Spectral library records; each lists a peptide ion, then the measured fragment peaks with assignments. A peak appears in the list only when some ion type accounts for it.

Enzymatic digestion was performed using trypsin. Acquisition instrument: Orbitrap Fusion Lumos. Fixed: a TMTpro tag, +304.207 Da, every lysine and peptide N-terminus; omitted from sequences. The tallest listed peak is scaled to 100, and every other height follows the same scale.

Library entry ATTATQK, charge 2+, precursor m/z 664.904
    305.2137 (int. 57) whole tag
    348.2559 (int. 42) a(1)
    376.2510 (int. 100) b(1)
    449.3070 (int. 7) a(2)
    451.3196 (int. 100) y(1)
    459.2884 (int. 9) b(2)-H2O
    477.2989 (int. 65) b(2)
    560.3363 (int. 17) b(3)-H2O
    562.3480 (int. 11) y(2)-NH3
    578.3464 (int. 57) b(3)
    579.3798 (int. 54) y(2)
    621.3885 (int. 13) a(4)
    631.3732 (int. 23) b(4)-H2O
    649.3844 (int. 90) b(4)
    655.8997 (int. 28) precursor-H2O++
    656.3904 (int. 15) precursor-NH3++
    680.4268 (int. 96) y(3)
    732.4221 (int. 15) b(5)-H2O
    750.4291 (int. 74) b(5)
    751.4636 (int. 56) y(4)
    850.4927 (int. 10) a(6)
    852.5117 (int. 43) y(5)
    860.4769 (int. 14) b(6)-H2O
    878.4893 (int. 61) b(6)
    935.5415 (int. 10) y(6)-H2O
    953.5582 (int. 83) y(6)
Estimated confidence: very strong, 99%

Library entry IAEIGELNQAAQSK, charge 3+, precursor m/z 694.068
    200.1022 (int. 5) int. QA
    228.1338 (int. 9) int. LN
    243.1081 (int. 16) int. NQ
    300.1542 (int. 7) int. EIG
    305.2145 (int. 11) whole tag
    314.1450 (int. 7) int. NQA
    324.7032 (int. 8) y(3)-H2O++
    418.2975 (int. 30) b(1)
    451.3194 (int. 77) y(1)
    459.7684 (int. 8) y(6)-H2O++
    489.3320 (int. 15) b(2)
    538.3502 (int. 89) y(2)
    573.3353 (int. 4) y(8)-H2O++
    590.3825 (int. 3) a(3)
    618.3762 (int. 70) b(3)
    666.4088 (int. 39) y(3)
    720.4202 (int. 6) y(4)-NH3
    731.4584 (int. 56) b(4)
    737.4449 (int. 47) y(4)
    788.4803 (int. 33) b(5)
    808.4814 (int. 26) y(5)
    889.5253 (int. 14) a(6)
    899.5132 (int. 6) b(6)-H2O
    917.5234 (int. 100) b(6)
    1030.6063 (int. 23) b(7)
    1144.6483 (int. 10) b(8)
    1145.6453 (int. 10) y(8)-H2O
Estimated confidence: very strong, 99%